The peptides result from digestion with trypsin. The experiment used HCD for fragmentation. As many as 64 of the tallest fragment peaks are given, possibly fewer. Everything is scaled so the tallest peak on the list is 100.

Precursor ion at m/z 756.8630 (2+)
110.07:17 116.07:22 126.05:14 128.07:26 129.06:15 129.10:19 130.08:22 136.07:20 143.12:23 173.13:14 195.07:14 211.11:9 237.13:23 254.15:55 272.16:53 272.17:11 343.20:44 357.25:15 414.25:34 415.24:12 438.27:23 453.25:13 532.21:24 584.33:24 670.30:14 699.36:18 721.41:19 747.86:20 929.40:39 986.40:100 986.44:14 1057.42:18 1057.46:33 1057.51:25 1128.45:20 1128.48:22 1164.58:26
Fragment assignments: y5 (670.30), y9 (986.40), y10 (1057.42), y11 (1128.48), b3 (272.16), b7 (584.33), b8 (699.36), b3-H2O (254.15), b5-H2O (438.27), a2 (173.13), parent-H2O 2+ (747.86), imm. Y (136.07)
Match: LSALAAGDGSGYTC(+57.02)R(+14.02), 60%; alternatively LSALAAGD(+14.02)GSGYTC(+57.02)R, 25%
Observed mass: 1511.711 Da